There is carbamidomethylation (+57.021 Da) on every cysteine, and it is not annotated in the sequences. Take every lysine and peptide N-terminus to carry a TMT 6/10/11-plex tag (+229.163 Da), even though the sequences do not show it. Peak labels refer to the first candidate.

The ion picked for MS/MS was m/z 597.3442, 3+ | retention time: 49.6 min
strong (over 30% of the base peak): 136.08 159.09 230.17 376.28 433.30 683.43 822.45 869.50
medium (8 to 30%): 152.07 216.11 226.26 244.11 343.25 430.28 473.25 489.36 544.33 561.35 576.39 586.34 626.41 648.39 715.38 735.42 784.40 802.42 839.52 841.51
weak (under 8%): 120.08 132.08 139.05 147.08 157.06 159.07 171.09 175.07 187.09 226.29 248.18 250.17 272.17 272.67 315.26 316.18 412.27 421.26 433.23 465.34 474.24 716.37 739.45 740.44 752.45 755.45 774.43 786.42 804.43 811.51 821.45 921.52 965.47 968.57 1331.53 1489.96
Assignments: y1 +K = 376.28; y2 +G = 433.30; y3 +Q = 561.35; y4 +S = 648.39; y5 +S = 735.42; y6 +S = 822.45; y7 +V = 921.52; b1 +L = 343.25; b2 +S = 430.28; b4 +PV = 626.41; b5 +G = 683.43; b6 +W = 869.50; b7 +V = 968.57; y3-NH3 = 544.33; y3-NH3++ = 272.67; y4-NH3++ = 316.18; y6-H2O = 804.43; y12-H2O++ = 715.38; a1 = 315.26; a6 = 841.51; internal-SS-CO = 147.08; internal-SS-H2O = 157.06; internal-SS = 175.07; internal-GW-CO = 216.11; internal-GW = 244.11; imm(W) = 159.09; intact tag = 230.17
Possible sequences:
1) LSPVGWVSSSQGK	99%
Elemental formula: C75[13C]8H134N18[15N]2O23
Precursor error: -1.8 ppm
Matched intensity: 69%
Order not fixed by the main ion series: P3-V4

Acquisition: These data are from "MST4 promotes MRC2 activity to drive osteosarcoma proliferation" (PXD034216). Sampled organism(s): Homo sapiens. Experimental condition: strain: SaOS-2; material: osteosarcoma cells; tmt mix: MST4 overexpression and empty vector control, three replicates each. Enzyme: trypsin. MS/MS on Orbitrap Fusion, fragmentation by HCD.